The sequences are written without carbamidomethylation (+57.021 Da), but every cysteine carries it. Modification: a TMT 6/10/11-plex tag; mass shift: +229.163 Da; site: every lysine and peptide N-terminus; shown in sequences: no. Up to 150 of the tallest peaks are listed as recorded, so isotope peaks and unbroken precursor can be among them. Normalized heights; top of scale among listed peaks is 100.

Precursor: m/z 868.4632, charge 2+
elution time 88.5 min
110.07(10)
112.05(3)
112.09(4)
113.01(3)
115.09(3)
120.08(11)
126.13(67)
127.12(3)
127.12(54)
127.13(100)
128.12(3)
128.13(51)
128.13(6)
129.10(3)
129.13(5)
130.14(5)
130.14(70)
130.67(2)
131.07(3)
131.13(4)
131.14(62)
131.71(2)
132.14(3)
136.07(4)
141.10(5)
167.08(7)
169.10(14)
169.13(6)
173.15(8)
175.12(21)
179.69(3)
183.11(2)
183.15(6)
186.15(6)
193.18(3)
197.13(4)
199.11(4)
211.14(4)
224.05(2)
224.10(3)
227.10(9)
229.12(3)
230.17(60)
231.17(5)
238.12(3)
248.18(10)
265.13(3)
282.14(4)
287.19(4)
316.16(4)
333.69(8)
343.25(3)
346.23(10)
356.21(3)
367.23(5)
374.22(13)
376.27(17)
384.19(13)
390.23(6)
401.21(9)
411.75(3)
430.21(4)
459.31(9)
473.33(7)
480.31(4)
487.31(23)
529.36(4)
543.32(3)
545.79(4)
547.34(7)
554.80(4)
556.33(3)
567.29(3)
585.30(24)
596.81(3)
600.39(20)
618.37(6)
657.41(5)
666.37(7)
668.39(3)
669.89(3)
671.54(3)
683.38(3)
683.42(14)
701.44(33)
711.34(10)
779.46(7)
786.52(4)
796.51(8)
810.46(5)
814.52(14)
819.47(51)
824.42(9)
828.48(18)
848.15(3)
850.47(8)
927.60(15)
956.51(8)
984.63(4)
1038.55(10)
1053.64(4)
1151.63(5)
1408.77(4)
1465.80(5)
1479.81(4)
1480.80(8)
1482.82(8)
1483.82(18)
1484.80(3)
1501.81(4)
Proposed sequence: GSLLTILGS[Phospho]PSPER, probability 0.90; or GSLLTILGSPS[Phospho]PER, probability 0.10
The site of the modification is ambiguous.
Modifications: phosphorylation on S9
Formula: C70[13C]4H128N18[15N]O26P
Theoretical neutral mass: 1734.9120 Da
Intensity explained: 70%
Protein match: Coiled-coil domain-containing protein 102A (CCDC102A, Q96A19)
Protein's organism: Homo sapiens
Precursor neutral mass: 1734.912 Da
Residues whose order the peaks leave open: P10-S11, P12-E13
Matched peaks, taking the likeliest candidate:
y1	175.12
y3	401.21
y5	585.30
b1	287.19
b2	374.22
b3	487.31
b4	600.39
b5	701.44
b6	814.52
b7	927.60
b8	984.63
y3-NH3	384.19
y5-H2O	567.29
y7-H3PO4	711.34
y8-H3PO4	824.42
y10-H3PO4	1038.55
b2-H2O	356.21
b5-H2O	683.42
b6-H2O	796.51
b9-H3PO4	1053.64
a2	346.23
a3	459.31
a6	786.52
p-H3PO4++	819.47
internal PE-CO	199.11
internal PE	227.10
internal PSP	282.14
immonium R-NH3	112.09
whole tag	230.17
tag reporter	126.13
tag reporter	127.12
tag reporter	127.12
tag reporter	127.13
tag reporter	128.12
tag reporter	128.13
tag reporter	128.13
tag reporter	129.13
tag reporter	130.14
tag reporter	130.14
tag reporter	131.13
tag reporter	131.14
tag reporter isotope	132.14
whole tag isotope	231.17

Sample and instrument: The specimen is from Homo sapiens. Digest: trypsin. Acquisition instrument: Q Exactive.